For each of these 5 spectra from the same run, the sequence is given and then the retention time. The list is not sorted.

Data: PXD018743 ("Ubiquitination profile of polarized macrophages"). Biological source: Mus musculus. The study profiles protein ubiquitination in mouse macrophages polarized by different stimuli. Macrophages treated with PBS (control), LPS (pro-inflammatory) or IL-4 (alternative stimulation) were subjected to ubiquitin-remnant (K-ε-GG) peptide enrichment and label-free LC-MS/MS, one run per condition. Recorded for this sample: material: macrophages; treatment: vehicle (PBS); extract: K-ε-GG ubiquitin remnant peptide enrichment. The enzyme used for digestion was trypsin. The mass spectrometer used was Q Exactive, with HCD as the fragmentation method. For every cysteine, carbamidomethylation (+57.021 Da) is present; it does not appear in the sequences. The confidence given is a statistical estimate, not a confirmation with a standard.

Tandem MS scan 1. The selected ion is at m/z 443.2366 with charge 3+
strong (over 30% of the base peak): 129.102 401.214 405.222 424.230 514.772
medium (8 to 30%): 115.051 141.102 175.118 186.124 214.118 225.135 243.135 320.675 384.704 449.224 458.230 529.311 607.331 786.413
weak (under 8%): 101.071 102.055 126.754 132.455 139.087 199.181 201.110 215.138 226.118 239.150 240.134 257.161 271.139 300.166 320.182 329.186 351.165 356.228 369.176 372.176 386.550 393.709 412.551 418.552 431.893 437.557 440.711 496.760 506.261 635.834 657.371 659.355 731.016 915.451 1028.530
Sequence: GK[GG]LEEQKPER
Certainty: very high, 99%
Peak identities:
101.071,imm(Q)
102.055,imm(E)
175.118,y1
201.110,y3++
215.138,int(LE-CO)
243.135,int(LE)
257.161,int(QK)
300.166,b2
320.182,y5-H2O++
320.675,y5-NH3++
329.186,y5++
356.228,int(K[GG]L)
372.176,int(LEE)
384.704,y6-H2O++
393.709,y6++
401.214,y3
424.230,y9+++
437.557,precursor-NH3+++
449.224,y7-H2O++
458.230,y7++
506.261,y8-NH3++
514.772,y8++
529.311,y4
635.834,y9++
657.371,y5
786.413,y6
915.451,y7
1028.530,y8
RT (min): 18.0

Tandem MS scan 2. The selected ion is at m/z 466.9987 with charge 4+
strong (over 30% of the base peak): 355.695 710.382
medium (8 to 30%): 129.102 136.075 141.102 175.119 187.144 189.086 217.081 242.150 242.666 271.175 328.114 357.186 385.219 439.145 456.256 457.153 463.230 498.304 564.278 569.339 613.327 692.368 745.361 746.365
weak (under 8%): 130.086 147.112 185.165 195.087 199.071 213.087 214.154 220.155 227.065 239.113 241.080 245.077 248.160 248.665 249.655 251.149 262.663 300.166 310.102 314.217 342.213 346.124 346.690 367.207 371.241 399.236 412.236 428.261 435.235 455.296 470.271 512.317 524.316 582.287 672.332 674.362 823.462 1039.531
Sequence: GGK[GG]VLQEDTLPDLHTK
Certainty: very high, 99%
Peak identities:
129.102,y1-H2O
130.086,y1-NH3
147.112,y1
189.086,int(DT-CO)
199.071,int(DT-H2O)
213.087,int(PD)
214.154,int(LQ-CO)
217.081,int(DT)
227.065,int(ED-H2O)
239.113,int(HT)
242.150,int(LQ)
245.077,int(ED)
248.160,y2
249.655,y4++
251.149,int(LH)
300.166,int(GK[GG])
314.217,int(K[GG]V-CO)
328.114,int(EDT-H2O)
342.213,int(K[GG]V)
346.124,int(EDT)
346.690,y6-H2O++
355.695,y6++
357.186,b3
367.207,y3-H2O
385.219,y3
399.236,int(GK[GG]V)
412.236,y7++
428.261,a4
455.296,int(K[GG]VL)
456.256,b4
463.230,int(PDLH)
498.304,y4
512.317,int(GK[GG]VL)
564.278,int(PDLHT)
569.339,b5
613.327,y5
692.368,y6-H2O
710.382,y6
823.462,y7
1039.531,y9
RT (min): 43.9

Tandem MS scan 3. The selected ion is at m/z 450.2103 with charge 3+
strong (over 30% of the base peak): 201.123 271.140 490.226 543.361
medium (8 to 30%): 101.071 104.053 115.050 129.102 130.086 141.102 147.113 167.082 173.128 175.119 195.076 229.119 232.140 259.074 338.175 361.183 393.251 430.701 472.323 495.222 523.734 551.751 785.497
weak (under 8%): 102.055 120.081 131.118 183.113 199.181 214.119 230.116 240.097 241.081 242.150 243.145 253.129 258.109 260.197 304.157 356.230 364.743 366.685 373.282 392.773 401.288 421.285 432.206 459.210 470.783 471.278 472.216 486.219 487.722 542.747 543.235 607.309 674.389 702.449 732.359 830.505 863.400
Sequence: DLQEMK[GG]EEGR
Certainty: very high, 99%
Peak identities:
101.071,imm(Q)
102.055,imm(E)
104.053,imm(M)
175.119,y1
201.123,a2
229.119,b2
232.140,y2
361.183,y3
366.685,y5++
432.206,y6++
472.216,y4-H2O
486.219,b4
487.722,y7-H2O++
490.226,y4
551.751,y8-H2O++
732.359,y5
863.400,y6
RT (min): 33.2

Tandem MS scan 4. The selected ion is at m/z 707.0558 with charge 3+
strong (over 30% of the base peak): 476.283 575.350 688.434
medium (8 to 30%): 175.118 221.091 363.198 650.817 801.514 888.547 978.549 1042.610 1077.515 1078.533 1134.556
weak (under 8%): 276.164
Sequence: YGASLLHTYAGPSLLVLSTR
Certainty: very high, 99%
Peak identities:
175.118,y1
221.091,b2
276.164,y2
363.198,y3
476.283,y4
575.350,y5
650.817,b13-H2O++
688.434,y6
801.514,y7
888.547,y8
978.549,y19++
1042.610,y10
1134.556,b11
RT (min): 73.4

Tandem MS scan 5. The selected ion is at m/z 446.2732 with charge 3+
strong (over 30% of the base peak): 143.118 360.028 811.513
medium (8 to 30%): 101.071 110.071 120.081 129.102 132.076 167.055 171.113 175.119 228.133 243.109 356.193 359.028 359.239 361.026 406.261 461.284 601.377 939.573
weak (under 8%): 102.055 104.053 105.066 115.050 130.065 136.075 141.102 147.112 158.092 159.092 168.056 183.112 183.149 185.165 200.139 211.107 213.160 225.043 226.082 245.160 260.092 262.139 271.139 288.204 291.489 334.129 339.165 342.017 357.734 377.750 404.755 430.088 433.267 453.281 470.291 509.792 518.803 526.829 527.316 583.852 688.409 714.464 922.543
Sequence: AVLNQPLK[GG]AIR
Certainty: very high, 99%
Peak identities:
101.071,imm(Q)
143.118,a2
158.092,y1-NH3
171.113,b2
175.119,y1
185.165,int(VL-CO)
200.139,int(LN-CO)
213.160,int(VL)
228.133,int(LN)
243.109,int(NQ)
288.204,y2
356.193,int(LNQ)
357.734,y5++
359.239,y3
406.261,y6++
453.281,int(PLK[GG])
470.291,y7++
518.803,y8-NH3++
527.316,y8++
583.852,y9++
601.377,y4
714.464,y5
811.513,y6
922.543,y7-NH3
939.573,y7
RT (min): 45.4